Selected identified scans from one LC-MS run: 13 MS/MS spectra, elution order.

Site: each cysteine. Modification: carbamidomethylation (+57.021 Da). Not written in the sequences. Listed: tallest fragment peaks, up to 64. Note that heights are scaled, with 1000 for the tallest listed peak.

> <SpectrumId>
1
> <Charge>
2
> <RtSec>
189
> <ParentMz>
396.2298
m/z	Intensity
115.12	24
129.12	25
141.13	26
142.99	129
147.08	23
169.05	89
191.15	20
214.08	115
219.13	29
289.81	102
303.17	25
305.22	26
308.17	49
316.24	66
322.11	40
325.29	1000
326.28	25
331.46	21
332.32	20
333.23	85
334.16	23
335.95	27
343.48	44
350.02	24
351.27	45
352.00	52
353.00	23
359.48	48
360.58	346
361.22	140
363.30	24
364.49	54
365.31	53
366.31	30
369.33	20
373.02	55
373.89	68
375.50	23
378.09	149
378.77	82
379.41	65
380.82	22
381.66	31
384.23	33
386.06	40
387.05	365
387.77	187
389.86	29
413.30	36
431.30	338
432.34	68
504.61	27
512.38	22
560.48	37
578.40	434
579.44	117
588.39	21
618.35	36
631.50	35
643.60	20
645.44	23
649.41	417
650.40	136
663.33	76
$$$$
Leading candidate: AAAFARGK - secure
Chemical formula: C35H58N12O9; Error: +0.1 ppm; Bond coverage: 6 of 7; Organism: Bacillus subtilis; Residues the ladder does not order: A5-R6
Assigned peaks: 147.08 y(1)+ | 431.30 y(4)+ | 578.40 y(5)+ | 289.81 y(5)++ | 649.41 y(6)+ | 325.29 y(6)++ | 360.58 y(7)++ | 142.99 b(2)+ | 214.08 b(3)+ | 361.22 b(4)+ | 588.39 b(6)+ | 645.44 b(7)+ | 129.12 y(1)-H2O+ | 115.12 a(2)+ | 333.23 a(4)+ | 387.05 p-H2O++ | 579.44 y(5)+ M+1 | 650.40 y(6)+ M+1

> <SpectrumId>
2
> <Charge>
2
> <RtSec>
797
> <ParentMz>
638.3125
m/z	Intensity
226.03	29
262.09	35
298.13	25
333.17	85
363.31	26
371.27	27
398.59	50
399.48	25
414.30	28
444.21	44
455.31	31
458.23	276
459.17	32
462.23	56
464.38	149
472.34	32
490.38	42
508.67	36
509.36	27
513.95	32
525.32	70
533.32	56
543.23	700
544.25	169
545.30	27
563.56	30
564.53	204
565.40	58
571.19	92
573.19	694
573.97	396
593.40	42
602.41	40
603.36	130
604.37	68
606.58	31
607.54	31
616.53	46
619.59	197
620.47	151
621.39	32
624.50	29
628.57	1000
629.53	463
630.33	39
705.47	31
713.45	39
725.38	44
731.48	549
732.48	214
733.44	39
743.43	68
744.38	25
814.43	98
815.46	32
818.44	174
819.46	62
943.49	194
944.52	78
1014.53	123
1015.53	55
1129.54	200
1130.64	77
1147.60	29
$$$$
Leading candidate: RDADIATAEADK - secure
Chemical formula: C51H86N16O22; Error: +0.1 ppm; Bond coverage: 7 of 11; Organism: Bacillus subtilis; Residues the ladder does not order: R1-D4, A6-T7
Assigned peaks: 262.09 y(2)+ | 333.17 y(3)+ | 462.23 y(4)+ | 533.32 y(5)+ | 705.47 y(7)+ | 818.44 y(8)+ | 458.23 b(4)+ | 571.19 b(5)+ | 743.43 b(7)+ | 814.43 b(8)+ | 943.49 b(9)+ | 1014.53 b(10)+ | 1129.54 b(11)+ | 444.21 y(4)-H2O+ | 725.38 b(7)-H2O+ | 543.23 a(5)+ | 459.17 b(4)+ M+1 | 744.38 b(7)+ M+1 | 815.46 b(8)+ M+1 | 819.46 y(8)+ M+1 | 944.52 b(9)+ M+1 | 1015.53 b(10)+ M+1 | 1130.64 b(11)+ M+1

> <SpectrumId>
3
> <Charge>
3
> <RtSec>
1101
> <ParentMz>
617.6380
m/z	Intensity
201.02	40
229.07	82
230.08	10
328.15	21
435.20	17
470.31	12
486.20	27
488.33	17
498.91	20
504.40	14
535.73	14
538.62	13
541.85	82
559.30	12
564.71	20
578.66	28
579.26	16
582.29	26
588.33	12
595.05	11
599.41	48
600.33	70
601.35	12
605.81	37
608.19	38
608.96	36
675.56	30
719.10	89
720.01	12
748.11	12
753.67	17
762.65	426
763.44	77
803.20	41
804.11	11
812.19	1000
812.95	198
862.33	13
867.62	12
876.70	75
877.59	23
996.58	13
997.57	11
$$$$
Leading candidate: VEVSSDTHPFYTGRQK - probable
Chemical formula: C81H123N23O27; Error: -2.0 ppm; Bond coverage: 6 of 15; Organism: Bacillus subtilis; Residues the ladder does not order: D6-H8, P9-K16
Assigned peaks: 498.91 y(8)++ | 675.56 y(11)++ | 719.10 y(12)++ | 762.65 y(13)++ | 812.19 y(14)++ | 876.70 y(15)++ | 229.07 b(2)+ | 328.15 b(3)+ | 201.02 a(2)+

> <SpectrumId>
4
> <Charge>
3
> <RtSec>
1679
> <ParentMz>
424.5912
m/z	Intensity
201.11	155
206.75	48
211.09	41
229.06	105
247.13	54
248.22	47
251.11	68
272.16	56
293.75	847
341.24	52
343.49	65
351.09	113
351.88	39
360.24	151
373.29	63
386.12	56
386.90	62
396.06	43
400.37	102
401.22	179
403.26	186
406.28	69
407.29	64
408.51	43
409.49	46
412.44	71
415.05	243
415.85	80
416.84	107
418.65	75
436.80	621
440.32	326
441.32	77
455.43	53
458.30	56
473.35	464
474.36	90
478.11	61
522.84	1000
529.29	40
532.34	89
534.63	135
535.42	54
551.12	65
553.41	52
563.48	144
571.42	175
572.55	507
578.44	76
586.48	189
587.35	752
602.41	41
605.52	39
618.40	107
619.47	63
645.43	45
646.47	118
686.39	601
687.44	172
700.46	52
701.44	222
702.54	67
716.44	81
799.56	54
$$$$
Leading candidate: ARLVMDLIRGK - secure
Chemical formula: C55H102N18O14S; Error: -2.0 ppm; Bond coverage: 9 of 10; Organism: Bacillus subtilis; Residues the ladder does not order: R9-G10
Assigned peaks: 360.24 y(3)+ | 473.35 y(4)+ | 586.48 y(5)+ | 293.75 y(5)++ | 701.44 y(6)+ | 416.84 y(7)++ | 522.84 y(9)++ | 401.22 y(10)+++ | 341.24 b(3)+ | 440.32 b(4)+ | 571.42 b(5)+ | 686.39 b(6)+ | 799.56 b(7)+ | 400.37 b(7)++ | 563.48 b(10)++ | 211.09 b(2)-NH3+ | 441.32 b(4)+ M+1 | 474.36 y(4)+ M+1 | 687.44 b(6)+ M+1 | 702.54 y(6)+ M+1

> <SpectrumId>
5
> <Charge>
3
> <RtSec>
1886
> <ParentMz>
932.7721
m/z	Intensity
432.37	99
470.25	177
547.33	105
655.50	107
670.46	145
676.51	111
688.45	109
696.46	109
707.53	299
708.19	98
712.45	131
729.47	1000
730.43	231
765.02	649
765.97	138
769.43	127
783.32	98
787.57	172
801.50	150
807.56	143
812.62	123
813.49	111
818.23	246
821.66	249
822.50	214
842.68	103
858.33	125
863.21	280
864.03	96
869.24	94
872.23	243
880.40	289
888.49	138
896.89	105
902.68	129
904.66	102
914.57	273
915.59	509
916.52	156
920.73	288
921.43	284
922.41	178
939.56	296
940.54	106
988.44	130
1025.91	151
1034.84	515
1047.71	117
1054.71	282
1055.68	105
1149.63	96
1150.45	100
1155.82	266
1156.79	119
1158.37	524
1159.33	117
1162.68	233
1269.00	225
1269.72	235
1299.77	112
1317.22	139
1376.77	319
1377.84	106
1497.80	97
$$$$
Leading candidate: (-17.03)-QQNKPNENPEHNDLTDPIPNEELK - probable
Chemical formula: C118H182N34O45; Error: -1.9 ppm; Bond coverage: 11 of 23; Organism: Bacillus subtilis; Residues the ladder does not order: Q1-K4, P5-E7, N8-E10, P19-K24
Assigned peaks: 729.47 y(6)+ | 842.68 y(7)+ | 939.56 y(8)+ | 1054.71 y(9)+ | 1155.82 y(10)+ | 1497.80 y(13)+ | 818.23 y(14)++ | 988.44 y(17)++ | 1158.37 y(20)++ | 1162.68 b(10)+ | 1299.77 b(11)+ | 707.53 b(12)++ | 765.02 b(13)++ | 821.66 b(14)++ | 872.23 b(15)++ | 1034.84 b(18)++ | 712.45 y(6)-NH3+ | 676.51 b(6)-NH3+ | 812.62 b(14)-H2O++ | 863.21 b(15)-H2O++ | 920.73 b(16)-H2O++ | 1269.00 y(11)+ or b(22)++ | 730.43 y(6)+ M+1 | 940.54 y(8)+ M+1 | 1055.68 y(9)+ M+1 | 1156.79 y(10)+ M+1

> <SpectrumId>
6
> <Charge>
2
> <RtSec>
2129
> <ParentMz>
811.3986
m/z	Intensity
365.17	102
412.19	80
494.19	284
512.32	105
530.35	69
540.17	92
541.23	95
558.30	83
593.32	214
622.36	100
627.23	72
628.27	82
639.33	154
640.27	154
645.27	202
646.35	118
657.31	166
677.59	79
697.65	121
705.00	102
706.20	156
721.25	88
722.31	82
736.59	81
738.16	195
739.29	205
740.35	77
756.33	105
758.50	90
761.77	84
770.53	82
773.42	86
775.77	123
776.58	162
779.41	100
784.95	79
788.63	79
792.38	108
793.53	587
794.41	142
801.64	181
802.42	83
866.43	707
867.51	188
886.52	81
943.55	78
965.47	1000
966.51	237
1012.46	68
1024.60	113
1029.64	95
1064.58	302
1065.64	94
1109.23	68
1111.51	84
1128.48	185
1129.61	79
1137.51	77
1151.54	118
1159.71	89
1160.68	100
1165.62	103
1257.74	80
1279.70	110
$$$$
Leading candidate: VNENTVVCIVEAM(+15.99)K - secure
Chemical formula: C67H116N18O24S2; Error: -1.5 ppm; Bond coverage: 9 of 13; Organism: Bacillus subtilis; Residues the ladder does not order: V1-N2, C8-I9, A12-K14
Assigned peaks: 365.17 y(3)+ | 494.19 y(4)+ | 593.32 y(5)+ | 866.43 y(7)+ | 965.47 y(8)+ | 1064.58 y(9)+ | 1165.62 y(10)+ | 1279.70 y(11)+ | 705.00 y(12)++ | 558.30 b(5)+ | 657.31 b(6)+ | 756.33 b(7)+ | 1029.64 b(9)+ | 1128.48 b(10)+ | 1257.74 b(11)+ | 540.17 b(5)-H2O+ | 541.23 b(5)-NH3+ | 639.33 b(6)-H2O+ | 739.29 b(7)-NH3+ | 1012.46 b(9)-NH3+ | 1111.51 b(10)-NH3+ | 530.35 a(5)+ | 740.35 b(7)-NH3+ M+1 | 867.51 y(7)+ M+1 | 966.51 y(8)+ M+1 | 1065.64 y(9)+ M+1 | 1129.61 b(10)+ M+1

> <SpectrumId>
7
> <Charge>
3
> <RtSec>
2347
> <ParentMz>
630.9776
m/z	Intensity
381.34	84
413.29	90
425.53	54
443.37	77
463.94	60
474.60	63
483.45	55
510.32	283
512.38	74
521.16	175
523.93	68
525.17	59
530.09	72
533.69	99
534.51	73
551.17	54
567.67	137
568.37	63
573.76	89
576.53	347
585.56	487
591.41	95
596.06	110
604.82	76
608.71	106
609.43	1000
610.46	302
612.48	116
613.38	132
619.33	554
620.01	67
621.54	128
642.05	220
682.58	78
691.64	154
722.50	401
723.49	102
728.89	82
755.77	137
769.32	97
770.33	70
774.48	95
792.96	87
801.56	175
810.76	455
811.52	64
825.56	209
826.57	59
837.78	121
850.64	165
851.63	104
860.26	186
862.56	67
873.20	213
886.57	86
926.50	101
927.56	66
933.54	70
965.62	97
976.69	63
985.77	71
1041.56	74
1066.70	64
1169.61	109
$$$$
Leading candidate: GDVYRYATDQIVEYAK - secure
Chemical formula: C85H127N21O28; Error: -2.6 ppm; Bond coverage: 13 of 15; Organism: Bacillus subtilis; Residues the ladder does not order: G1-D2, Y6-A7
Assigned peaks: 381.34 y(3)+ | 510.32 y(4)+ | 609.43 y(5)+ | 722.50 y(6)+ | 850.64 y(7)+ | 965.62 y(8)+ | 483.45 y(8)++ | 1066.70 y(9)+ | 728.89 y(12)++ | 810.76 y(13)++ | 860.26 y(14)++ | 573.76 y(14)+++ | 591.41 b(5)+ | 825.56 b(7)+ | 413.29 b(7)++ | 926.50 b(8)+ | 463.94 b(8)++ | 1041.56 b(9)+ | 1169.61 b(10)+ | 585.56 b(10)++ | 691.64 b(12)++ | 837.78 b(14)++ | 873.20 b(15)++ | 801.56 y(13)-H2O++ | 512.38 b(9)-H2O++ | 576.53 b(10)-H2O++ | 682.58 b(12)-H2O++ | 642.05 b(11)++ or y(11)-H2O++ | 610.46 y(5)+ M+1 | 723.49 y(6)+ M+1 | 826.57 b(7)+ M+1 | 851.63 y(7)+ M+1 | 927.56 b(8)+ M+1

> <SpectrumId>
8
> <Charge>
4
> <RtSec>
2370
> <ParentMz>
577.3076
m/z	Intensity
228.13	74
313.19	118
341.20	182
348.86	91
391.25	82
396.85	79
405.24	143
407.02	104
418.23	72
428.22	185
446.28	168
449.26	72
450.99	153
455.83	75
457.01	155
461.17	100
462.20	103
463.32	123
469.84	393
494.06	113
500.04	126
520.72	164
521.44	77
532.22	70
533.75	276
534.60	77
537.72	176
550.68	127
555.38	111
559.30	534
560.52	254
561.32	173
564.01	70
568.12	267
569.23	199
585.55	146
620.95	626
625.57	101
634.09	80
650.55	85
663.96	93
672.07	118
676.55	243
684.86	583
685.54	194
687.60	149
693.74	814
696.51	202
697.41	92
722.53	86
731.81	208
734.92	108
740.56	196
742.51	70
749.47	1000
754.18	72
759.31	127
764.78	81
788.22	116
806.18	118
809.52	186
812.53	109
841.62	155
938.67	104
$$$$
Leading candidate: NLRLQALEQAEDLPMPKPDK - secure
Chemical formula: C100H168N28O32S; Error: -3.8 ppm; Bond coverage: 9 of 19; Organism: Bacillus subtilis; Residues the ladder does not order: N1-L2, R3-Q5, D12-L13, P14-K20
Assigned peaks: 812.53 y(7)+ | 585.55 y(10)++ | 620.95 y(11)++ | 684.86 y(12)++ | 749.47 y(13)++ | 806.18 y(14)++ | 841.62 y(15)++ | 693.74 y(18)+++ | 228.13 b(2)+ | 313.19 b(5)++ | 696.51 b(6)+ | 348.86 b(6)++ | 809.52 b(7)+ | 405.24 b(7)++ | 938.67 b(8)+ | 469.84 b(8)++ | 634.09 b(11)++ | 341.20 y(3)-H2O+ | 697.41 b(6)+ M+1

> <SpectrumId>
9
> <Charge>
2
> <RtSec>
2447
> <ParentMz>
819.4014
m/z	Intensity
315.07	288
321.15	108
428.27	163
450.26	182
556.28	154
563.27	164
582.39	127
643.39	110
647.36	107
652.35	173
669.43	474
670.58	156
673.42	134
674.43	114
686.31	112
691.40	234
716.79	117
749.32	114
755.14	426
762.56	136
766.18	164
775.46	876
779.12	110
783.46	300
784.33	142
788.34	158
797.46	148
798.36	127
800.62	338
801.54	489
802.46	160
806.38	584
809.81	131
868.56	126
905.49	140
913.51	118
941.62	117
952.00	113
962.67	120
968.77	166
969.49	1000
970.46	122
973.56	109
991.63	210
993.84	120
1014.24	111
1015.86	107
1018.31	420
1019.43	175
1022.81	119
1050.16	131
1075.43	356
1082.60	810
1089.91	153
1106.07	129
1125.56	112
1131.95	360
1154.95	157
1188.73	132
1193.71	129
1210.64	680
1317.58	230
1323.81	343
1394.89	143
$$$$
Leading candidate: NEALQLYDQLESSK - secure
Chemical formula: C70H112N18O27; Error: -3.8 ppm; Bond coverage: 11 of 13; Organism: Bacillus subtilis; Residues the ladder does not order: S12-K14
Assigned peaks: 321.15 y(3)+ | 450.26 y(4)+ | 563.27 y(5)+ | 691.40 y(6)+ | 806.38 y(7)+ | 969.49 y(8)+ | 1082.60 y(9)+ | 1210.64 y(10)+ | 1323.81 y(11)+ | 1394.89 y(12)+ | 762.56 y(13)++ | 315.07 b(3)+ | 428.27 b(4)+ | 556.28 b(5)+ | 669.43 b(6)+ | 1075.43 b(9)+ | 1188.73 b(10)+ | 1317.58 b(11)+ | 673.42 y(6)-H2O+ | 652.35 b(6)-NH3+ | 670.58 b(6)+ M+1 | 970.46 y(8)+ M+1

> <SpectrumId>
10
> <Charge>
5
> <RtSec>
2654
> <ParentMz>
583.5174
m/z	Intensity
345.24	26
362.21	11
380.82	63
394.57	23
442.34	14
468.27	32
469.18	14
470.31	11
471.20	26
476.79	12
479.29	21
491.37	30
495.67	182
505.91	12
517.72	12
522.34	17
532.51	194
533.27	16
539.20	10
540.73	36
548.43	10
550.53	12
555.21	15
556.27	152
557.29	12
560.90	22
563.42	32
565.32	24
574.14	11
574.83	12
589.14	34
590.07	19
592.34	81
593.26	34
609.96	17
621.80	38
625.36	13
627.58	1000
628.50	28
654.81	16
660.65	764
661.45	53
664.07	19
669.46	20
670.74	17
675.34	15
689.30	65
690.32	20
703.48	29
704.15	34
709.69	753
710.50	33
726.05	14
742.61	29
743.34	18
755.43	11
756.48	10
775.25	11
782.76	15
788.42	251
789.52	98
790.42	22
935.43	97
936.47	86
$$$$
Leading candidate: (-17.03)-QETHLPVFVDVTHSTGRRDLLLPTAK - probable
Chemical formula: C130H209N37O39; Error: -0.1 ppm; Bond coverage: 7 of 25; Organism: Bacillus subtilis; Residues the ladder does not order: Q1-H4, D10-V11, T12-K26
Assigned peaks: 556.27 y(15)+++ | 627.58 y(17)+++ | 660.65 y(18)+++ | 709.69 y(19)+++ | 479.29 b(4)+ | 592.34 b(5)+ | 689.30 b(6)+ | 345.24 b(6)++ | 788.42 b(7)+ | 935.43 b(8)+ | 468.27 b(8)++ | 593.26 b(5)+ M+1 | 690.32 b(6)+ M+1 | 789.52 b(7)+ M+1

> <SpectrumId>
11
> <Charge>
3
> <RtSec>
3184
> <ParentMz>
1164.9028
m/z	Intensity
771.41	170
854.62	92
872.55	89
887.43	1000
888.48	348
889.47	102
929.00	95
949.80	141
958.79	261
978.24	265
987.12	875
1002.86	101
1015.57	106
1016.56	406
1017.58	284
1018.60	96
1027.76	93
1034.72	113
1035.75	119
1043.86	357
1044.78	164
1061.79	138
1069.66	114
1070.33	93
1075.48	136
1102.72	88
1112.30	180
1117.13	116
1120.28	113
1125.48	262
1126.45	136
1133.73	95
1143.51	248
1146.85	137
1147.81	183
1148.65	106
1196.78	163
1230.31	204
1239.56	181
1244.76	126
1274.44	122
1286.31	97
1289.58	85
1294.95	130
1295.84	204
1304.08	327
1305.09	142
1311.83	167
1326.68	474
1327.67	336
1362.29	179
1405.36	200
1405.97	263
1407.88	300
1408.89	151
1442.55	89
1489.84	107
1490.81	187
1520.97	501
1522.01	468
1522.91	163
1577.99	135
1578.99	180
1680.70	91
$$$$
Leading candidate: KIDTLSITGSDLYLGPNNTYYFEPDATNLEK - probable
Chemical formula: C157H238N36O54; Error: -3.4 ppm; Bond coverage: 10 of 30; Organism: Bacillus subtilis; Residues the ladder does not order: K1-I7, G9-L12, P16-T19, Y21-F22, P24-K31
Assigned peaks: 887.43 y(8)+ | 1016.56 y(9)+ | 1326.68 y(11)+ | 1489.84 y(12)+ | 958.79 y(16)++ | 987.12 y(17)++ | 1043.86 y(18)++ | 1125.48 y(19)++ | 771.41 b(7)+ | 872.55 b(8)+ | 1244.76 b(12)+ | 1407.88 b(13)+ | 1520.97 b(14)+ | 1577.99 b(15)+ | 1002.86 b(19)++ | 1304.08 b(23)++ | 854.62 b(8)-H2O+ | 1230.31 b(22)-H2O++ or y(21)-H2O++ | 1239.56 b(22)++ or y(21)++ | 888.48 y(8)+ M+1 | 1017.58 y(9)+ M+1 | 1327.67 y(11)+ M+1 | 1408.89 b(13)+ M+1 | 1522.01 b(14)+ M+1

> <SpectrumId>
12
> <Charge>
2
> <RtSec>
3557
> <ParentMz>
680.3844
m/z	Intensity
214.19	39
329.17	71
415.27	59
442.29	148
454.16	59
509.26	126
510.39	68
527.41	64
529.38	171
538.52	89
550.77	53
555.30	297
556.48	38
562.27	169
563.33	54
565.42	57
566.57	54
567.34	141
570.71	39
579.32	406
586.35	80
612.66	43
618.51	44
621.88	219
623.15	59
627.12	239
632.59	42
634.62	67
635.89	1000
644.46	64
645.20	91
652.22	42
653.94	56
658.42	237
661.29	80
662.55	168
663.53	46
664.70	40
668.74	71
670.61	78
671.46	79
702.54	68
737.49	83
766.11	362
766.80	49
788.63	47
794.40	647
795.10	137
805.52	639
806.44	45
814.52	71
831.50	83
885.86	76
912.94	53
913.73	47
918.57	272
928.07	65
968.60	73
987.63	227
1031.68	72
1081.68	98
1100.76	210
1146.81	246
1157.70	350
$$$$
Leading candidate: NVDLIFERLGLA - secure
Chemical formula: C62H102N16O18; Error: -1.1 ppm; Bond coverage: 10 of 11; Organism: Bacillus subtilis; Residues the ladder does not order: N1-V2
Assigned peaks: 529.38 y(5)+ | 658.42 y(6)+ | 805.52 y(7)+ | 918.57 y(8)+ | 1031.68 y(9)+ | 1146.81 y(10)+ | 214.19 b(2)+ | 329.17 b(3)+ | 442.29 b(4)+ | 555.30 b(5)+ | 702.54 b(6)+ | 831.50 b(7)+ | 987.63 b(8)+ | 1100.76 b(9)+ | 1157.70 b(10)+ | 579.32 b(10)++ | 635.89 b(11)++ | 814.52 b(7)-NH3+ | 527.41 a(5)+ | 671.46 p-H2O++ | 556.48 b(5)+ M+1 | 806.44 y(7)+ M+1

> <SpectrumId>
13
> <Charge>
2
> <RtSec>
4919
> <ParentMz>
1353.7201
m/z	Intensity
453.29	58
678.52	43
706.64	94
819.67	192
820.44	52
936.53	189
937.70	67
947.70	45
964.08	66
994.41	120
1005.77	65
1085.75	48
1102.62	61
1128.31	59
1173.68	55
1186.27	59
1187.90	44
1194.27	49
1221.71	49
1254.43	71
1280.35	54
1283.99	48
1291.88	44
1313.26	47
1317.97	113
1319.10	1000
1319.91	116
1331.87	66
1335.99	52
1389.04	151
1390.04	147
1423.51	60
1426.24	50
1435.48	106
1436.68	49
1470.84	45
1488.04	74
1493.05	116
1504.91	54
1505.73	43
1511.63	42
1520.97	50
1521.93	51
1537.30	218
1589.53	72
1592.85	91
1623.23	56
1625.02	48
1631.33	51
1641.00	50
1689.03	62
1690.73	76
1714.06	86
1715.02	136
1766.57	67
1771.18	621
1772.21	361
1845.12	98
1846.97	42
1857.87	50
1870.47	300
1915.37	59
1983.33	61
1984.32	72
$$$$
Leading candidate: (-17.03)-QNQVGLTIVGPEVPLIEGLVDEFEK - probable
Chemical formula: C123H196N28O40; Error: +3.4 ppm; Bond coverage: 8 of 24; Organism: Bacillus subtilis; Residues the ladder does not order: Q1-V4, G5-T7, P11-E12, L15-K25
Assigned peaks: 1291.88 y(11)+ | 1389.04 y(12)+ | 1488.04 y(13)+ | 1714.06 y(15)+ | 1771.18 y(16)+ | 1870.47 y(17)+ | 1983.33 y(18)+ | 453.29 b(4)+ | 1319.10 b(13)+ | 1470.84 y(13)-NH3+ | 706.64 b(7)-H2O+ | 819.67 b(8)-H2O+ | 1625.02 b(16)-NH3+ | 936.53 y(8)+ or b(9)+ | 1319.91 b(13)+ M+1 | 1390.04 y(12)+ M+1 | 1772.21 y(16)+ M+1 | 1984.32 y(18)+ M+1

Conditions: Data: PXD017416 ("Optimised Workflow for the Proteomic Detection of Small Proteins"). The sample was obtained from Bacillus subtilis subsp. subtilis str. 168. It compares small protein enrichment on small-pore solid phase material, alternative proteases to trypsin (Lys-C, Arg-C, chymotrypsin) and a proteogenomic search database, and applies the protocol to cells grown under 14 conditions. Sample conditions: strain: 168 trp+; material: cells (intracellular proteins); extract: Lys-C digest; method: LTQ Orbitrap Elite, CID. Proteins were subjected to digestion with trypsin. Precursors were fragmented using CID. Fragment m/z values are accurate only to about 0.5.